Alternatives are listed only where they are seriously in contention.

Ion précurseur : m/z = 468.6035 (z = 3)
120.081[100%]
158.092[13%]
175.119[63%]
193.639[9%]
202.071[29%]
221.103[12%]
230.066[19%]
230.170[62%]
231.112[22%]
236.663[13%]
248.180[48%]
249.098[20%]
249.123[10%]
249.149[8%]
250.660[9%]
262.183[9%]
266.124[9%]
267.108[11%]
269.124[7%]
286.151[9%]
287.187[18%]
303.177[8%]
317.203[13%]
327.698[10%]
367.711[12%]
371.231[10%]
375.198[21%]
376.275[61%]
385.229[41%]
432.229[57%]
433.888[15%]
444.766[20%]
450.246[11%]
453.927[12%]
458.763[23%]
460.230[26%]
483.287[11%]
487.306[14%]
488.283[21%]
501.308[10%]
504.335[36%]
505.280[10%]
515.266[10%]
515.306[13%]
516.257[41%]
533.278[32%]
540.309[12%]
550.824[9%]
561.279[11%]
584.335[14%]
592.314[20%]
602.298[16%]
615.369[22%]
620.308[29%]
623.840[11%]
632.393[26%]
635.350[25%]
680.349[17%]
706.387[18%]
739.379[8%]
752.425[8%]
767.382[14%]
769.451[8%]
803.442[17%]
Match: [TMT6plex]-RNTPAFLAER (almost certain, 99%)
Formula: C59[13C]4H103N18[15N]O17
Monoisotopic mass: 1402.7884 Da
Precursor mass error: +0.2 ppm
Matched intensity: 38%
Bonds covered: 9 of 9
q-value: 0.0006
Source protein: Annexin A3 (ANXA3, P12429)
Position in protein: 248-257
Protein's organism: Homo sapiens
Peptide ends: one end was not made by the enzyme
Ions assigned:
120.081 → immonium F
175.119 → y1
230.170 → intact tag
385.229 → b5++
635.350 → y5
458.763 → b6++
375.198 → y3
488.283 → y4
706.387 → y6
803.442 → y7
584.335 → b3-NH3
158.092 → y1-NH3
515.306 → b7++
483.287 → b2-NH3
450.246 → b6-NH3++
550.824 → b8++
250.660 → b2++
193.639 → b1++
286.151 → y2-H2O
769.451 → b5
752.425 → b5-NH3

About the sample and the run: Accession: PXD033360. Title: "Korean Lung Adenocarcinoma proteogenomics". The sample derives from Homo sapiens. Peptides were produced with trypsin as the protease. Instrument: Q Exactive, HCD.